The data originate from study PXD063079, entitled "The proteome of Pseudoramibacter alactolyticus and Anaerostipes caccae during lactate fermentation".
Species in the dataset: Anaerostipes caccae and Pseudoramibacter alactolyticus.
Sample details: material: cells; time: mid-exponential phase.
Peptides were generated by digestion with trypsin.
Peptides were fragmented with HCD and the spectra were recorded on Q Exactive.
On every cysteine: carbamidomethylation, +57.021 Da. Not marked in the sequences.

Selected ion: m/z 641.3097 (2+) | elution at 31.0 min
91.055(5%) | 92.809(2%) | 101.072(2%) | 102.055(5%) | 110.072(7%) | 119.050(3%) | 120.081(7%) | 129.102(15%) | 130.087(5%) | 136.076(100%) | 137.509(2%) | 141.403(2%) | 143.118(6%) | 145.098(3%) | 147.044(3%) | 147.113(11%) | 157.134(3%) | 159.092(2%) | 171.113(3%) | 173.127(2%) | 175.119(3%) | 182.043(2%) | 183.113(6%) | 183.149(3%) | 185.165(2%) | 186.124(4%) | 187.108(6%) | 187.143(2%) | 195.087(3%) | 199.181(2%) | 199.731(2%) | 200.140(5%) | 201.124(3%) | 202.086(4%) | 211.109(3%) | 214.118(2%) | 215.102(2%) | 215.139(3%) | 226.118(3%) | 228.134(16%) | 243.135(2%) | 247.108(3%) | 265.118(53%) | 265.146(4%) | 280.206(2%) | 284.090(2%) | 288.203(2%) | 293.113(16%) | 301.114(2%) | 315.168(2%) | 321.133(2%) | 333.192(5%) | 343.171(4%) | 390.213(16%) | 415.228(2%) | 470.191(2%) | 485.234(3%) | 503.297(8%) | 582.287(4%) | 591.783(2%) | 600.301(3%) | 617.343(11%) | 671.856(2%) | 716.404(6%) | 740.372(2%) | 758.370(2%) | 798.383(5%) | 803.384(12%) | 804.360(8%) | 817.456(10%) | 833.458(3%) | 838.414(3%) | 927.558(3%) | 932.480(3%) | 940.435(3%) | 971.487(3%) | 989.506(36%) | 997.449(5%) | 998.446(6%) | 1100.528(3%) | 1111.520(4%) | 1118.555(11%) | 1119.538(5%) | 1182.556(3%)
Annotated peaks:
* 147.11 = y1
* 333.19 = y2
* 390.21 = y3
* 503.30 = y4
* 617.34 = y5
* 716.40 = y6
* 817.46 = y7
* 932.48 = y8
* 989.51 = y9
* 1118.56 = y10
* 293.11 = b2
* 129.10 = y1-18
* 130.09 = y1-17
* 971.49 = y9-18
* 1100.53 = y10-18
* 265.12 = a2
* 143.12 = int IG-28
* 171.11 = int IG
* 173.13 = int TV-28
* 183.11 = int TV-18
* 186.12 = int VN-28
* 200.14 = int NI-28
* 201.12 = int TV
* 214.12 = int VN
* 228.13 = int NI
* 315.17 = int TVN
* 102.06 = imm. E
* 136.08 = imm. Y
* 159.09 = imm. W
Proposed peptide: YEGDTVNIGWK, high
Chemical formula: C58H84N14O19; Calculated mass: 1280.6037 Da; Error: +0.9 ppm; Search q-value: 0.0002; From protein: Histidine triad domain protein (ANACAC_03075, B0MHW3); Species: Anaerostipes caccae; Neutral mass: 1280.605 Da; Stretches of unproven order: none